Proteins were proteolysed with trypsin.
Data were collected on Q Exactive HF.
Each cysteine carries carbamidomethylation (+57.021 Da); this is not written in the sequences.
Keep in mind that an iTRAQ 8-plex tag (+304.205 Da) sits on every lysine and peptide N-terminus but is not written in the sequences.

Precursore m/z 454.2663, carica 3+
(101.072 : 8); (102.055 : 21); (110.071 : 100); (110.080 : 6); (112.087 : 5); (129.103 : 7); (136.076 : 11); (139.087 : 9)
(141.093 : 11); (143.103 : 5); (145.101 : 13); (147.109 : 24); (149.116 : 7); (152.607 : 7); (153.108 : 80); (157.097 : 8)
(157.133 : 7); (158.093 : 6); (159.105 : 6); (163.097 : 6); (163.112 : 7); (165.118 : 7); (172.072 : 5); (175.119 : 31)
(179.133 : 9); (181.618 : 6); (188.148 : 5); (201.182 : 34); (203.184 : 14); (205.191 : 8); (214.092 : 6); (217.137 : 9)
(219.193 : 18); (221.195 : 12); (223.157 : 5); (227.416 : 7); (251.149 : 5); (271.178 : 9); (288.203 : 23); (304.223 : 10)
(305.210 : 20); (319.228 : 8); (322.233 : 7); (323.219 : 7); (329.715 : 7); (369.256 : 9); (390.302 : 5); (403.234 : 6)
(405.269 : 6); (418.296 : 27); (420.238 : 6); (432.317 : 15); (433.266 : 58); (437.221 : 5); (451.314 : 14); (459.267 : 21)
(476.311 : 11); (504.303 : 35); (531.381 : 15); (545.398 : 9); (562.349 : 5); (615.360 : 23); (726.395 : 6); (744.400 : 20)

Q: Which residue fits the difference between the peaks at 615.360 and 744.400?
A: Gap of 129.040 observed, consistent with residue mass 129.043 for glutamate (E).

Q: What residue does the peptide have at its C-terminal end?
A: Arginine (R)

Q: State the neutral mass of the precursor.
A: With 1.00728 as the proton mass, (m/z − 1.00728) × 3 = 1359.777 Da.

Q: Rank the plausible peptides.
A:
#1 QAIEGVGNLR	confident, 99%

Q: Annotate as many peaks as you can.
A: y1 = 175.119, y2 = 288.203, y4 = 459.267, y6 = 615.360, y7 = 744.400, b2 = 504.303, y1-NH3 = 158.093, y2-NH3 = 271.178, y7-H2O = 726.395, y8-H2O²⁺ = 420.238, a2 = 476.311, immonium Q = 101.072, immonium E = 102.055, immonium R-NH3 = 112.087, intact tag = 305.210

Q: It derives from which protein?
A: Transcription elongation factor SPT5 (A0A8C2S1M2), residues 244 to 253; the same sequence is also encoded elsewhere (other genes: 5).

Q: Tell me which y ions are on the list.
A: y1, y2, y4, y6 and y7.